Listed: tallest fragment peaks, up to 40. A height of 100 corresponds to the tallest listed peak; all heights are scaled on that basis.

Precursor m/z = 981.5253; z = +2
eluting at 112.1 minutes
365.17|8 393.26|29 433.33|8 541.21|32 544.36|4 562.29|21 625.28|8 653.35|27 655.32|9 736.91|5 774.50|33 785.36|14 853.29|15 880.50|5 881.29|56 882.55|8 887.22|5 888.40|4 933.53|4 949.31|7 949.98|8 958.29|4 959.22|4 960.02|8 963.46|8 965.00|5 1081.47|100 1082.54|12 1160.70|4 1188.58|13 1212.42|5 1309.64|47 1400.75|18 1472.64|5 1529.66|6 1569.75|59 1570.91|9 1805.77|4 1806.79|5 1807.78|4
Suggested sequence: (+229.16)-YPYPMPPLPDEGK(+229.16) (0.99)
Modified residues: a TMT 6/10/11-plex tag on the N-terminus and a TMT 6/10/11-plex tag on K13; Chemical formula: C87[13C]8H142N16[15N]2O24S; Bond coverage: 9 of 12; Protein: Disintegrin and metalloproteinase domain-containing protein 22 (Adam22, Q9R1V6); Location: 878-890; Protein's organism: Mus musculus; Order taken from the database: P9-D10, G12-K13
Fragment ions: 1081.47 (y8), 1569.75 (y12), 881.29 (b5), 1309.64 (y10), 774.50 (y5), 541.21 (y8^2+), 393.26 (b1), 653.35 (b3), 562.29 (y3), 1400.75 (b10), 853.29 (a5), 785.36 (y12^2+), 1188.58 (b8), 1082.54 (y8 13C), 1570.91 (y12 13C), 655.32 (y10^2+), 625.28 (a3), 365.17 (a1), 433.33 (y2), 1529.66 (b11), 887.22 (y6), 1212.42 (y9), 1472.64 (y11), 736.91 (y11^2+), 544.36 (y3-H2O), 1160.70 (a8), 888.40 (y6 13C)

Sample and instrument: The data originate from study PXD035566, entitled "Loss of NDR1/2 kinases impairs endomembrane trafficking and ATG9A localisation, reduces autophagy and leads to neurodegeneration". Source organism: Mus musculus. Sample conditions: strain: C57BL/6J background; material: hippocampus; time: postnatal day 20; extract: total proteome (phospho-enrichment flow-through), high-pH reversed-phase fraction; tmt mix: 5 control and 5 Ndr1/2 double knockout hippocampi; fraction: high-pH fraction 4. Digestion of the proteins employed trypsin. Acquired on Orbitrap Eclipse with CID. Expect fragment mass errors of up to 0.5 m/z.